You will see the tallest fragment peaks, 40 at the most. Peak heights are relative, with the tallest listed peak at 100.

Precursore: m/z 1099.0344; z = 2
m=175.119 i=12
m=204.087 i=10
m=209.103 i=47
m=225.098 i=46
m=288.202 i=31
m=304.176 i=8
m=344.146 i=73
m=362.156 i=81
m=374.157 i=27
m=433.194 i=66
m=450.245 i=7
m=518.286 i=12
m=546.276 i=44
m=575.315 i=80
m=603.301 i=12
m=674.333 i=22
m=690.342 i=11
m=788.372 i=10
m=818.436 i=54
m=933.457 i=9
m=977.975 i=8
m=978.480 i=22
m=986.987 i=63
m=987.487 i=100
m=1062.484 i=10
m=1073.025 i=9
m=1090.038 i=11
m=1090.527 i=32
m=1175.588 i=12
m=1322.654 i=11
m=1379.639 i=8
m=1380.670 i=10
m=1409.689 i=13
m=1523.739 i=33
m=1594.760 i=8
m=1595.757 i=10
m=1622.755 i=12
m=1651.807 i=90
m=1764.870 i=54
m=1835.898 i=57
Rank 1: SHHALGANSFIEDKDTGELR [99%]
Mods: none | Calculated monoisotopic mass: 2196.0560 Da | Matched intensity: 93% | Backbone bonds with an ion: 15 of 19 | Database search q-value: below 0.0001 | Protein's organism: Caulobacter vibrioides | Stretches of unproven order: S1-H2, I11-E12, T16-E18
Labelled peaks: {"175.119": "y1", "209.103": "int HA", "225.098": "b2", "288.202": "y2", "344.146": "b3-H2O", "362.156": "b3", "433.194": "b4", "518.286": "a5", "546.276": "b5", "575.315": "y5", "603.301": "b6", "674.333": "b7", "690.342": "y6", "788.372": "b8", "818.436": "y7", "933.457": "y8", "977.975": "y18-H2O++", "978.480": "y18-NH3++", "986.987": "y18++", "987.487": "y18++ 13C", "1090.038": "prec-H2O++", "1090.527": "prec-NH3++", "1175.588": "y10", "1322.654": "y11", "1379.639": "b13", "1409.689": "y12", "1523.739": "y13", "1594.760": "y14", "1595.757": "y14 13C", "1622.755": "b15", "1651.807": "y15", "1764.870": "y16", "1835.898": "y17"}

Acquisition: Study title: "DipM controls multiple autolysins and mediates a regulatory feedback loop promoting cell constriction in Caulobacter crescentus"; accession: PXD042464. This sample is of Caulobacter vibrioides origin. Experimental condition: strain: NA1000 derivative; material: cells; extract: anti-FLAG co-immunoprecipitation after formaldehyde crosslinking. Protein digestion was performed with trypsin. The fragmentation method was HCD, and the measurements were made on Q Exactive Plus.